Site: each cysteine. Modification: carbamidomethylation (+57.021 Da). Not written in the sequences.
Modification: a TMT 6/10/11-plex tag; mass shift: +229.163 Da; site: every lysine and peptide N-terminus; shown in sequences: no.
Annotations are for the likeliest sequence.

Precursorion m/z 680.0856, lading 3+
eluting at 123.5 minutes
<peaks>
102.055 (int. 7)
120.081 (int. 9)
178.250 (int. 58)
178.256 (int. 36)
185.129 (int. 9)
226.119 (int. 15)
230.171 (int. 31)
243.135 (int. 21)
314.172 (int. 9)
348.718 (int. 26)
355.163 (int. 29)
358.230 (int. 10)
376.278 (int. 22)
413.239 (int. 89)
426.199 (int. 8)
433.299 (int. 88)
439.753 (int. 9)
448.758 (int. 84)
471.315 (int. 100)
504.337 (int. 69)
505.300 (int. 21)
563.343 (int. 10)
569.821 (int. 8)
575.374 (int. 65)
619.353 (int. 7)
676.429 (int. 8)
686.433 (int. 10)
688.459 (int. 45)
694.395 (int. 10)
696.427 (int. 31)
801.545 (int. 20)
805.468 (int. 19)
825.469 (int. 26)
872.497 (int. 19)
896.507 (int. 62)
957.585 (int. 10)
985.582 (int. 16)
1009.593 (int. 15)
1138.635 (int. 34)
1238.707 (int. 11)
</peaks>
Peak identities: y1 +K at 376.278, y2 +G at 433.299, y3 +A at 504.337, y4 +A at 575.374, y5 +I at 688.459, y6 +I at 801.545, b2 +GA at 358.230, b3 +L at 471.315, b5 +PQ at 696.427, b6 +E at 825.469, b7 +A at 896.507, b8 +L at 1009.593, b9 +E at 1138.635, int. AL at 185.129, int. PQ at 226.119, int. LE at 243.135, int. EAL at 314.172, int. PQE at 355.163, int. ALEV at 413.239, int. PQEA at 426.199, E immonium at 102.055, intact tag at 230.171
Possible sequences:
1. GALPQEALEVIIAAGK (confidence 99%)
Modifications: only the fixed ones | Elemental formula: C87[13C]8H162N20[15N]2O26 | Monoisotopic mass: 2037.2240 Da | Precursor mass error: +5.4 ppm | Explained intensity: 68% | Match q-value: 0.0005 | Source protein: Sigma54 specific transcriptional regulator, Fis family (Dhaf_4608, B8FXK8) | Position in protein: 173-188 | Precursor neutral mass: 2037.235 Da | Peptide ends: one end was not made by the enzyme

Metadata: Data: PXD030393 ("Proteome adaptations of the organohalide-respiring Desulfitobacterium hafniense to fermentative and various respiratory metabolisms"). Sample organism: Desulfitobacterium hafniense DCB-2. Sample details: strain: DCB-2; material: cells; extract: OFF-Gel peptide fraction; fraction: 02. The enzyme used for digestion was trypsin. Instrument used: Orbitrap Fusion Lumos. Fragmentation used: HCD.